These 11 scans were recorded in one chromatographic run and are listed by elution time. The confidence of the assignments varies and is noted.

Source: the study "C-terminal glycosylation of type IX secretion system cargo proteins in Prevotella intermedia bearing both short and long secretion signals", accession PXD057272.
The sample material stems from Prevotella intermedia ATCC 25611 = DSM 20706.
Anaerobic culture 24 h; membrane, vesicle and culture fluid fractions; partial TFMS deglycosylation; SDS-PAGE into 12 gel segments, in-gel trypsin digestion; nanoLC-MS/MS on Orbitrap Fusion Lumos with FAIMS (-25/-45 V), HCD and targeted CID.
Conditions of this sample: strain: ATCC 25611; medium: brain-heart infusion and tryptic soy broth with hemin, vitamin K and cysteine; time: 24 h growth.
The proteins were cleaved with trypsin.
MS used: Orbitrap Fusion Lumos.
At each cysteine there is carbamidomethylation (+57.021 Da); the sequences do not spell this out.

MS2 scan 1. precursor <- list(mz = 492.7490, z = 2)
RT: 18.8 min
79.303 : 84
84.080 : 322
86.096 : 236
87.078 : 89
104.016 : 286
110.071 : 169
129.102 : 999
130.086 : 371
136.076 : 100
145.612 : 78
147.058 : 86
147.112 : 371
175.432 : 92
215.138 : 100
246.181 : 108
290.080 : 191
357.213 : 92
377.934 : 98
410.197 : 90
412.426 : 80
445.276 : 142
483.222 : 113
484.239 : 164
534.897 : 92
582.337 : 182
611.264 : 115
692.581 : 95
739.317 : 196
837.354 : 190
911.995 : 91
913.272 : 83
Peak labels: no ion series assigned
First choice: none found

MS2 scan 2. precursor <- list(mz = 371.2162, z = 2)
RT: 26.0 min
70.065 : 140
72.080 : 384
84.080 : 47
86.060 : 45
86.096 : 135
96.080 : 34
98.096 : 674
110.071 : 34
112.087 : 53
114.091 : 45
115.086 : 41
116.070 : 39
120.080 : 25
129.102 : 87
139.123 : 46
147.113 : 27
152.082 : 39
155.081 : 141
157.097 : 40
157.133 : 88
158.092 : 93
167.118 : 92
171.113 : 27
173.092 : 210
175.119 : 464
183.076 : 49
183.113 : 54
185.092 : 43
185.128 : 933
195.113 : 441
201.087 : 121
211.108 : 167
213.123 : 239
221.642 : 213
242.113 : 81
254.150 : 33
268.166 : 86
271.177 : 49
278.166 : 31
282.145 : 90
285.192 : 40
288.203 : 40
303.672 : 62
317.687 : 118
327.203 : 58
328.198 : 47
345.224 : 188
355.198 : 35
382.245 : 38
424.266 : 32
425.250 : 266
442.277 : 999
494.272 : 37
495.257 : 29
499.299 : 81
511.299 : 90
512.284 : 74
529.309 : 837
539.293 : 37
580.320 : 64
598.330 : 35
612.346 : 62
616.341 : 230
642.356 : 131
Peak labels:
ion	m/z
y(1)+	175.119
y(2)+	288.203
y(3)+	345.224
y(4)+	442.277
y(4)++	221.642
y(5)+	529.309
y(6)+	616.341
b(2)+	213.123
y(1)-NH3+	158.092
y(2)-NH3+	271.177
y(3)-NH3+	328.198
y(4)-H2O+	424.266
y(4)-NH3+	425.250
y(5)-H2O+	511.299
y(5)-NH3+	512.284
y(6)-H2O+	598.330
b(2)-H2O+	195.113
b(3)-H2O+	282.145
a(1)+	98.096
a(2)+	185.128
internal PG	155.081
internal SP-CO	157.097
internal GL	171.113
internal SP	185.092
internal SPG	242.113
internal PGL	268.166
internal SPGL	355.198
P immonium	70.065
V immonium	72.080
L/I immonium	86.096
R-NH3 immonium	112.087
First choice: [+26.0157]-VSSPGLR
Match confidence: 90%
Alternatives: none
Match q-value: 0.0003

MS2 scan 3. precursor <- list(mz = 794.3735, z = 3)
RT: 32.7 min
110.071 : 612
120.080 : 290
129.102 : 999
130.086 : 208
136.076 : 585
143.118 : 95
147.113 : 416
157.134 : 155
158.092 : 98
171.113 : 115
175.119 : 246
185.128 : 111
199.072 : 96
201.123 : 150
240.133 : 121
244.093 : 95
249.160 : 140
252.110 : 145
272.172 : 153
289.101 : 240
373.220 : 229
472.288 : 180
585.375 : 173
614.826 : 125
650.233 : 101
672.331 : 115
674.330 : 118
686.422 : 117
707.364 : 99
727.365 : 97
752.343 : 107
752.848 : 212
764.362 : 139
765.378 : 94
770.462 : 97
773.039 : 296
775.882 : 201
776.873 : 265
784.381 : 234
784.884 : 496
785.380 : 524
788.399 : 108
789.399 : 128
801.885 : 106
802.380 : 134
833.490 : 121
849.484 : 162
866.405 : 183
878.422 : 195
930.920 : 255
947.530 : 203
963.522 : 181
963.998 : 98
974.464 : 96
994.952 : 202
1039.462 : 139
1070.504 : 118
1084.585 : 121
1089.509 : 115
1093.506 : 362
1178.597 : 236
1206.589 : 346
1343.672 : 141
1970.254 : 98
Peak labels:
ion	m/z
y(1)+	147.113
b(2)+	185.128
b(5)+	674.330
b(7)+	878.422
b(9)+	1093.506
b(10)+	1206.589
b(11)+	1343.672
b(11)++	672.331
b(12)++	752.343
b(13)++	801.885
b(14)++	866.405
b(15)++	930.920
b(16)++	994.952
y(1)-H2O+	129.102
y(1)-NH3+	130.086
y(8)-CH4SO+	974.464
a(2)+	157.134
a(10)+	1178.597
precursor-CH4SO+++	773.039
H immonium	110.071
F immonium	120.080
b(13)++ isotope	802.380
First choice: ALRDW[+31.9898]GFTNIHCVEEQM[+15.9949]VK
Match confidence: 75%
Alternatives: none

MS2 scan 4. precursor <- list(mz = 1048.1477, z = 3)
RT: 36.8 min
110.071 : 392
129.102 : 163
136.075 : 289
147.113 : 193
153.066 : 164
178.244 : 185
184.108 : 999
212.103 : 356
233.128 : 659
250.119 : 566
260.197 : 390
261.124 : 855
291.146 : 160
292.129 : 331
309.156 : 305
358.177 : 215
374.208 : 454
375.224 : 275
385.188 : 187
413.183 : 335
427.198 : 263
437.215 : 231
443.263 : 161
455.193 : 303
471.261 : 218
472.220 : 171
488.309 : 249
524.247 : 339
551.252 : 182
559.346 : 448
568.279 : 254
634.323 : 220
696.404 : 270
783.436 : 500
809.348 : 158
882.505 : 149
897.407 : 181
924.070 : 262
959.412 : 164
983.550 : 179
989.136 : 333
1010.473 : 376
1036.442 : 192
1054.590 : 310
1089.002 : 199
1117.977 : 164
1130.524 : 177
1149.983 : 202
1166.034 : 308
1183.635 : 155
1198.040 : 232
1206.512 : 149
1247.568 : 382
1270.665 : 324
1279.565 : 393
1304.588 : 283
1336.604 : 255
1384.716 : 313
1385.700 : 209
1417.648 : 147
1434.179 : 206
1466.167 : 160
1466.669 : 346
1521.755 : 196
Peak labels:
ion	m/z
y(1)+	147.113
y(2)+	260.197
y(3)+	375.224
y(4)+	488.309
y(5)+	559.346
y(6)+	696.404
y(7)+	783.436
y(8)+	882.505
y(9)+	983.550
y(10)+	1054.590
y(11)+	1183.635
y(12)+	1270.665
y(13)+	1384.716
y(14)+	1521.755
y(19)++	1089.002
y(21)++	1198.040
y(22)++	1279.565
y(24)++	1417.648
y(25)++	1466.167
b(2)+	212.103
b(3)+	309.156
b(4)+	472.220
y(1)-H2O+	129.102
y(21)-CH4SO++	1166.034
y(22)-CH4SO++	1247.568
y(25)-CH4SO++	1434.179
b(3)-H2O+	291.146
b(3)-NH3+	292.129
b(4)-NH3+	455.193
b(5)-NH3+	568.279
b(9)-NH3+	1036.442
a(2)+	184.108
internal PY-CO	233.128
internal PY	261.124
internal PPY	358.177
internal PYL	374.208
internal HALD	437.215
internal PPYL	471.261
internal PPYLY	634.323
H immonium	110.071
Y immonium	136.075
y(25)++ isotope	1466.669
First choice: NPPYLYAM[+15.9949]SYNQM[+31.9898]HNSEATVSHALDIK
Match confidence: 85%
Alternatives: none
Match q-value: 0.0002

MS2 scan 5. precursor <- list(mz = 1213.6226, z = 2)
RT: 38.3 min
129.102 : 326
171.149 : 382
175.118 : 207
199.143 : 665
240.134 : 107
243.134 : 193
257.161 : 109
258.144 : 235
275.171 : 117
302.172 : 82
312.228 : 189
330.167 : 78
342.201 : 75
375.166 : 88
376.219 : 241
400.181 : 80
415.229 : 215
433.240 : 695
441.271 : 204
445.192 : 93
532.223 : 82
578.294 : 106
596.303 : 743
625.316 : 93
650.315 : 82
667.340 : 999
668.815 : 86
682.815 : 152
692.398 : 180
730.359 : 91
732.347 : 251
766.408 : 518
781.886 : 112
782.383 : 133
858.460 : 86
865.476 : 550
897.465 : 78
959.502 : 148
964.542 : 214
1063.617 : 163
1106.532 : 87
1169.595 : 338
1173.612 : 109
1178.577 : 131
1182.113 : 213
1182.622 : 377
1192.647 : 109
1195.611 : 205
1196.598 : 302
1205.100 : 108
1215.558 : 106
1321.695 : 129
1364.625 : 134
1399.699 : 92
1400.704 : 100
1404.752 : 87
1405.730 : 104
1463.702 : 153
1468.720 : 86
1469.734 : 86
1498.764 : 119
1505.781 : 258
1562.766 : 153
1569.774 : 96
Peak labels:
ion	m/z
y(2)+	275.171
y(3)+	376.219
y(4)+	433.240
y(5)+	596.303
y(6)+	667.340
b(2)+	199.143
b(3)+	312.228
b(4)+	441.271
b(7)+	730.359
b(8)+	858.460
b(9)+	959.502
y(1)-H2O+	129.102
y(2)-H2O+	257.161
y(2)-NH3+	258.144
y(4)-H2O+	415.229
y(5)-H2O+	578.294
y(6)-NH3+	650.315
b(6)-H2O+	625.316
a(2)+	171.149
internal LE	243.134
internal LES	330.167
internal VLE	342.201
internal LESD	445.192
First choice: VVLESDSKTMEEVVVIAYGTQK selected as M+1
Match confidence: 85%
Alternatives: none
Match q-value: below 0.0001; Protein: TonB-dependent receptor (D2S45_09360, A0A3R8G5D9); Species: Prevotella intermedia

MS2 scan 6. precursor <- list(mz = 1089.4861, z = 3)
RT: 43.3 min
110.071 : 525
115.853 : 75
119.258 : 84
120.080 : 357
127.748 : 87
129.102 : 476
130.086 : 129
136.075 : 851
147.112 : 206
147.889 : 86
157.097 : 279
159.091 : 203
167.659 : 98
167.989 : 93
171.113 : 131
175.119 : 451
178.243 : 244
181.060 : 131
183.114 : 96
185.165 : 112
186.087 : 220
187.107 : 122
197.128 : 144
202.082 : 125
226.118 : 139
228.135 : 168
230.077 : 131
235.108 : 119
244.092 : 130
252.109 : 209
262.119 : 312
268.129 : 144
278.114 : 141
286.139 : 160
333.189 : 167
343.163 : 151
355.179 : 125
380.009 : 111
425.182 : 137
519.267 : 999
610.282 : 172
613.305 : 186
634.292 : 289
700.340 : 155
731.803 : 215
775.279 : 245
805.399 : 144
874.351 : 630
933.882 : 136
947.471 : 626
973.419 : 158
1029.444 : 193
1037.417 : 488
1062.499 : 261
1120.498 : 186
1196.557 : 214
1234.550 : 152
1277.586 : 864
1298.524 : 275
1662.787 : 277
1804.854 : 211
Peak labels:
ion	m/z
y(1)+	175.119
y(3)+	333.189
y(4)+	519.267
y(5)+	634.292
y(8)+	947.471
y(9)+	1062.499
y(11)+	1277.586
y(15)+	1662.787
y(17)+	1804.854
y(21)++	1196.557
b(2)+	252.109
b(6)+	775.279
b(7)+	874.351
b(8)+	1037.417
b(10)+	1298.524
b(8)-CH4SO+	973.419
b(18)-H2O++	1029.444
internal GQ	186.087
internal ND-CO	202.082
internal ND	230.077
internal YA	235.108
internal QD	244.092
internal FN	262.119
internal NY	278.114
internal YFN	425.182
H immonium	110.071
F immonium	120.080
Y immonium	136.075
W immonium	159.091
First choice: HNDM[+15.9949]FNVYFNYAASGQISQDANKDWGTR selected as M+1
Match confidence: 99%
Alternatives: none
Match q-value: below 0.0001

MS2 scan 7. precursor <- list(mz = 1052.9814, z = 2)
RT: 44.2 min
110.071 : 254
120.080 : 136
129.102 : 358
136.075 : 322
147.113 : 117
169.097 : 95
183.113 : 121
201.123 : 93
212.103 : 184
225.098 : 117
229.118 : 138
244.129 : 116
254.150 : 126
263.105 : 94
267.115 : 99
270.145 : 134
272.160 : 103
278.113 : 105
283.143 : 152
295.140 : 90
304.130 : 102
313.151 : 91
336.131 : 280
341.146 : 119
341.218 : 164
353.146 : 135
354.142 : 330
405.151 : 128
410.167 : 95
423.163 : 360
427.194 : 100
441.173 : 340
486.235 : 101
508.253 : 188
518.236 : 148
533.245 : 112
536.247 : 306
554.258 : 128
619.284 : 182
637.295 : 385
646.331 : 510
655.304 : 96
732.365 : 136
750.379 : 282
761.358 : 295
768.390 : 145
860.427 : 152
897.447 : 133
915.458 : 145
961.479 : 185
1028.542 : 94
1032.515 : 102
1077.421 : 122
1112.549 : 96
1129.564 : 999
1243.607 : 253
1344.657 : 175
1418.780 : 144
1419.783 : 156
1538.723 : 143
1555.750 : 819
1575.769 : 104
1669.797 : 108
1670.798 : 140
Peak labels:
ion	m/z
y(9)+	1077.421
b(3)+	354.142
b(4)+	441.173
b(5)+	554.258
b(6)+	655.304
b(7)+	768.390
b(8)+	915.458
b(9)+	1028.542
b(3)-H2O+	336.131
b(4)-H2O+	423.163
b(5)-H2O+	536.247
b(6)-H2O+	637.295
b(7)-H2O+	750.379
b(8)-H2O+	897.447
H immonium	110.071
F immonium	120.080
Y immonium	136.075
First choice: ESHSITIFIGEDDKM[+15.9949]FYG
Match confidence: 90%
Alternatives: none
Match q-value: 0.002

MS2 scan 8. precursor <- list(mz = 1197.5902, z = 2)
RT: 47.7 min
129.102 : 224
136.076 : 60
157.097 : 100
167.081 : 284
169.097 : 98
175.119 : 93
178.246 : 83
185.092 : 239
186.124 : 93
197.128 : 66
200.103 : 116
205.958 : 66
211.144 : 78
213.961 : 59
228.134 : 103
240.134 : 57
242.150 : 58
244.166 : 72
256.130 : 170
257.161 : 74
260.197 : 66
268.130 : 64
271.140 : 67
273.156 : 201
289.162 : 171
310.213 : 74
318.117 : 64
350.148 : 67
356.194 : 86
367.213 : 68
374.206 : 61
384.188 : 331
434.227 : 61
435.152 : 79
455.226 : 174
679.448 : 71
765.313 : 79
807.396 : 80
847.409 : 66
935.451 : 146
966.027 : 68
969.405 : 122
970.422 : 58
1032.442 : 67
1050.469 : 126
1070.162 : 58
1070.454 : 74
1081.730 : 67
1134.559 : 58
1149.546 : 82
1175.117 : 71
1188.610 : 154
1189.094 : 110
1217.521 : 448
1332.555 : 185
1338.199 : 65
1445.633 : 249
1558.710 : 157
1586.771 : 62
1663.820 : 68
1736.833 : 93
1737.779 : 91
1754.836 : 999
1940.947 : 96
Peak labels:
ion	m/z
y(1)+	175.119
y(6)+	765.313
y(8)+	969.405
y(9)+	1070.454
y(10)+	1217.521
y(11)+	1332.555
y(12)+	1445.633
y(13)+	1558.710
y(15)+	1754.836
b(2)+	185.092
b(3)+	256.130
b(4)+	384.188
b(5)+	455.226
y(15)-H2O+	1736.833
b(2)-H2O+	167.081
a(2)+	157.097
a(3)+	228.134
a(4)+	356.194
internal GK	186.124
internal PV	197.128
internal AQ	200.103
internal AGK	257.161
internal AAQ	271.140
internal PVL	310.213
First choice: [+42.0106]-AAAQAGKPVLLDFTGFGCVNCR
Match confidence: 90%
Alternatives: none
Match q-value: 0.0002

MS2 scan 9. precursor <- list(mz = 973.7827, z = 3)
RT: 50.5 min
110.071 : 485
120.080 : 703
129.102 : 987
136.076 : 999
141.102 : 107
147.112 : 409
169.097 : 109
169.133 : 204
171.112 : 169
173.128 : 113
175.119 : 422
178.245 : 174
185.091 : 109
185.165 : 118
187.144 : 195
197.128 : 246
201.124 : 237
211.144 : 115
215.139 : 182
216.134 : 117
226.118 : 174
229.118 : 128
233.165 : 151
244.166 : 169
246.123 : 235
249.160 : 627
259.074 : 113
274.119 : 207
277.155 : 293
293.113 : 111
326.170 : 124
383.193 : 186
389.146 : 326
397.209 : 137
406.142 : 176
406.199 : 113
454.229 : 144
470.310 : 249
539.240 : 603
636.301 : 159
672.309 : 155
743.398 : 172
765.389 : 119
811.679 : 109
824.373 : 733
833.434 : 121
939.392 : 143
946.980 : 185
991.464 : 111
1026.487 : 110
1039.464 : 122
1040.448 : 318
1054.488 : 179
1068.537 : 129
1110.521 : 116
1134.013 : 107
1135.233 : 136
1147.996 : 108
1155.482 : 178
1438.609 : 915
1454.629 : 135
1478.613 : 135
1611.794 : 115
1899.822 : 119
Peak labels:
ion	m/z
y(1)+	175.119
y(4)+	539.240
y(7)+	824.373
y(8)+	939.392
y(9)+	1040.448
y(10)+	1155.482
y(12)+	1438.609
y(20)++	1110.521
b(2)+	277.155
b(3)+	406.199
b(5)-CH4SO+	636.301
a(2)+	249.160
internal PV-CO	169.133
internal LG	171.112
internal PV	197.128
internal VE-CO	201.124
internal SK	216.134
internal VE	229.118
internal YE	293.113
internal PVE	326.170
internal GPVE	383.193
internal PVEA	397.209
F immonium	120.080
Y immonium	136.076
First choice: LYEM[+15.9949]FLGPVEASKPWDTN[+0.9840]GIDGCFR
Match confidence: 90%
Alternatives: none
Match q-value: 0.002; Protein: Leucine--tRNA ligase (leuS, A0A2M8MBA4); Species: Prevotella intermedia

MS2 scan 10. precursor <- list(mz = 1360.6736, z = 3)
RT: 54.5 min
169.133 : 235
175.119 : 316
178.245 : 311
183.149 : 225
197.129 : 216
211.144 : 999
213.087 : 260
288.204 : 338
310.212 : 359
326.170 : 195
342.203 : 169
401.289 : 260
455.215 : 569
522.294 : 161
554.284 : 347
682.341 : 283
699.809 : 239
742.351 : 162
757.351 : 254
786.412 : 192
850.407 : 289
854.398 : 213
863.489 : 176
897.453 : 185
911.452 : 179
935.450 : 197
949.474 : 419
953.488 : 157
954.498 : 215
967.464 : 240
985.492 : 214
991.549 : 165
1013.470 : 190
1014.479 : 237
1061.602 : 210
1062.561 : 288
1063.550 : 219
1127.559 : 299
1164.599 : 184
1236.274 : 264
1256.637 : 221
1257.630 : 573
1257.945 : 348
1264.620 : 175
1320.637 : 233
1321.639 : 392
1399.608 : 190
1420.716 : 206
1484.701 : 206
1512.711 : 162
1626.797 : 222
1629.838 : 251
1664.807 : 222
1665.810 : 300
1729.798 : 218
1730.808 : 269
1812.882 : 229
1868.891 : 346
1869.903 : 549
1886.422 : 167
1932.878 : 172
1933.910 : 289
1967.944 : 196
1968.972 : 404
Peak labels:
ion	m/z
y(1)+	175.119
y(2)+	288.204
y(7)+	850.407
y(8)+	1013.470
y(11)+	1320.637
y(12)++	742.351
y(17)+	1932.878
b(2)+	211.144
b(3)+	310.212
b(5)+	522.294
b(8)+	863.489
b(9)+	991.549
b(16)++	854.398
y(7)-CH4SO+	786.412
y(8)-CH4SO+	949.474
y(9)-CH4SO+	1062.561
y(11)-CH4SO+	1256.637
y(15)-CH4SO+	1664.807
y(17)-CH4SO+	1868.891
a(2)+	183.149
internal PDL	326.170
internal LEV	342.203
internal PDLE	455.215
internal PDLEV	554.284
internal PDLEVQ	682.341
y(8)+ isotope	1014.479
y(11)-CH4SO+ isotope	1257.630
y(11)+ isotope	1321.639
y(15)-CH4SO+ isotope	1665.810
y(17)-CH4SO+ isotope	1869.903
First choice: IPVPDLEVQGDKDDADLLIVGFGSTYGHLYSAM[+15.9949]QELR selected as M+2
Match confidence: 90%
Alternatives: none
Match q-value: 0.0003

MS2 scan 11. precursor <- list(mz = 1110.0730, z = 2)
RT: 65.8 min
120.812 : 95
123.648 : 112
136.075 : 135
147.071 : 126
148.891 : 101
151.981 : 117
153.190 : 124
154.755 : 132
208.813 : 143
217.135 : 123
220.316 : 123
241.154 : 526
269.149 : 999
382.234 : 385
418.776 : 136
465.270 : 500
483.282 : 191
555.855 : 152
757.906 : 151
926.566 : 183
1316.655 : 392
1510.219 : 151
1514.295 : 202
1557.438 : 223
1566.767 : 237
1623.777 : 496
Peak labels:
ion	m/z
y(11)+	1316.655
y(13)+	1566.767
y(14)+	1623.777
b(2)+	269.149
b(3)+	382.234
b(4)+	483.282
b(4)-H2O+	465.270
a(2)+	241.154
Y immonium	136.075
First choice: [+26.0157]-LEITLGSYYEQFGSGFILR
Match confidence: 40%
Alternatives: none